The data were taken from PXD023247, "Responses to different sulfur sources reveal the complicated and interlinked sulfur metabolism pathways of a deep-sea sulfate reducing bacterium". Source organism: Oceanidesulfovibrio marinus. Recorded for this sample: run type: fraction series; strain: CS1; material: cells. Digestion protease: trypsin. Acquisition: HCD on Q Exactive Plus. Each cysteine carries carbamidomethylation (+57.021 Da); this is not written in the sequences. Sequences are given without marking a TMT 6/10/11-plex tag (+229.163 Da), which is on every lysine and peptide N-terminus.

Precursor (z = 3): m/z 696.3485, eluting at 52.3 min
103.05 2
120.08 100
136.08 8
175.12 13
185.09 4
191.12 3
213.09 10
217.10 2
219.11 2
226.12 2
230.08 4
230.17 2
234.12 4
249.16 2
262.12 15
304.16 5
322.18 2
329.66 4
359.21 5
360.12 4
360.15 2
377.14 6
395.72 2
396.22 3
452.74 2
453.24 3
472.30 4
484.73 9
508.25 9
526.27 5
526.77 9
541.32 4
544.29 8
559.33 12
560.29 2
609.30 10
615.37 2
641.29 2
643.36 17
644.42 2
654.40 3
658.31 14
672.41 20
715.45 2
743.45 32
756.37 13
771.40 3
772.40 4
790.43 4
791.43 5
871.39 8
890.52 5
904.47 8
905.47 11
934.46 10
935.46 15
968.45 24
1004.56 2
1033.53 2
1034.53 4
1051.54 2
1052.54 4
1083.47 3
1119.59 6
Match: ELSLAFNDPDFTGFER
ID confidence: 0.99
Chemical formula: C92[13C]4H140N21[15N]O30
Calculated mass: 2086.0210 Da
Precursor error: +1.3 ppm
Matched intensity: 68%
Cleavages seen: 15 of 15
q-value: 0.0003
Protein: 2,3-bisphosphoglycerate-independent phosphoglycerate mutase (gpmI, A0ABX6NBA1)
Location: 269-284
Species: Oceanidesulfovibrio marinus
Precursor neutral mass: 2086.024 Da
Order taken from the database: none
Fragment ions: 120.08 imm. F, 175.12 y1, 185.09 internal DP-CO, 191.12 internal AF-CO, 213.09 internal DP, 219.11 internal AF, 226.12 y3 2+, 230.08 internal ND, 230.17 intact tag, 234.12 internal FN-CO, 262.12 internal FN, 304.16 y2, 359.21 b1, 360.15 internal PDF, 377.14 internal FND, 472.30 b2, 484.73 y8 2+, 508.25 y4, 541.32 b3-H2O, 559.33 b3, 609.30 y5, 644.42 a4, 654.40 b4-H2O, 672.41 b4, 715.45 a5, 743.45 b5, 756.37 y6, 871.39 y7, 890.52 b6, 968.45 y8, 1004.56 b7, 1083.47 y9, 1119.59 b8
Another precursor seems to contribute: EANVFNFVYLPQEER (3+, m/z 695.36): 544.29 b3, 643.36 b4, 658.31 y5, 771.40 y6, 790.43 b5, 904.47 b6, 934.46 y7, 1033.53 y8, 1051.54 b7